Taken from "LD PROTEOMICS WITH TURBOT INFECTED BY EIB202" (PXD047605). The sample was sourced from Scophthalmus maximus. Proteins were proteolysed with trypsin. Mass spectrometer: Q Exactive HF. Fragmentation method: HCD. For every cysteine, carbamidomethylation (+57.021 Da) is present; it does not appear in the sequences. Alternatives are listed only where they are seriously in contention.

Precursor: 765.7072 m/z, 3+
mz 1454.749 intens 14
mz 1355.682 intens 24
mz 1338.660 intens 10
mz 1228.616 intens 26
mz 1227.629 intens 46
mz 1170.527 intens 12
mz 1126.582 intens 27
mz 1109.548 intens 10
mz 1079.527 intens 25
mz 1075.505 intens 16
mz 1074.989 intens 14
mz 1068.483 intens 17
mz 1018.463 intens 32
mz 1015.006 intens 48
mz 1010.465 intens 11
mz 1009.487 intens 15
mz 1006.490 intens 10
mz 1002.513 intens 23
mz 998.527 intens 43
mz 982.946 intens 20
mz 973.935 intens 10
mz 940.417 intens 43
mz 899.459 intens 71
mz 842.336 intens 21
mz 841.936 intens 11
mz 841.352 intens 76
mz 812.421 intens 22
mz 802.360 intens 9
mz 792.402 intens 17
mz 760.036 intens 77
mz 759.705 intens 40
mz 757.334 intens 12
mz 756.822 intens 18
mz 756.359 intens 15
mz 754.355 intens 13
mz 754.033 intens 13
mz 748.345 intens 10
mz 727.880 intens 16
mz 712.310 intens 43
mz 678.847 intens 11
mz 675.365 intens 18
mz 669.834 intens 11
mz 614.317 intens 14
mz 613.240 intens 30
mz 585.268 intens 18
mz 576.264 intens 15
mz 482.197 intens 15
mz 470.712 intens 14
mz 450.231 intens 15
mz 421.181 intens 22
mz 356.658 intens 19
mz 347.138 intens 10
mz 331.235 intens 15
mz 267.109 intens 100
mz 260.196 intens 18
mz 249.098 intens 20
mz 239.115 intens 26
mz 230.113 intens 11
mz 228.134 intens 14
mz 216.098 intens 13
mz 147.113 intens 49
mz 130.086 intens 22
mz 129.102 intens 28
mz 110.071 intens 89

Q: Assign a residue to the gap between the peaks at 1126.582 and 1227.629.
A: It works out to 101.047, which fits threonine (T) (residue mass 101.048).

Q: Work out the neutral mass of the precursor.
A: Evaluating 3 × (m/z − 1.00728) gives 2294.100 Da.

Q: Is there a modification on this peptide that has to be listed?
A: No, none.

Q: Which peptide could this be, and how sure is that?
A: HESQMVEVQTQVSHNTEALK, very high

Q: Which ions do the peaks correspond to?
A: Imm-H = 110.071, y1-H2O = 129.102, y1-NH3 = 130.086, y1 = 147.113, internal SQ = 216.098, internal VQ = 228.134, internal QT = 230.113, a2 = 239.115, b2-H2O = 249.098, y2 = 260.196, b2 = 267.109, y3 = 331.235, internal SQM = 347.138, b6++ = 356.658, b7++ = 421.181, y8++ = 450.231, b8++ = 470.712, b4 = 482.197, b10-H2O++ = 576.264, b10++ = 585.268, b5 = 613.240, y11++ = 614.317, y12-NH3++ = 669.834, y6 = 675.365, b6 = 712.310, y13++ = 727.880, parent-H2O+++ = 759.705, parent-NH3+++ = 760.036, y14++ = 792.402, b14-NH3++ = 802.360, y7 = 812.421, b7 = 841.352, y15++ = 841.936, y8 = 899.459, b8 = 940.417, b17-H2O++ = 973.935, b17++ = 982.946, y9 = 998.527, y18-NH3++ = 1006.490, y18++ = 1015.006, b18++ = 1018.463, b9 = 1068.483, b19++ = 1074.989, y19++ = 1079.527, y10-NH3 = 1109.548, y10 = 1126.582, y11 = 1227.629, y12-NH3 = 1338.660, y12 = 1355.682, y13 = 1454.749

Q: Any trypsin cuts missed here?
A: Zero missed sites.

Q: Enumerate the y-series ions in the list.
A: y1, y2, y3, y6, y7, y8, y9, y10, y11, y12, y13, y14, y15, y18 and y19.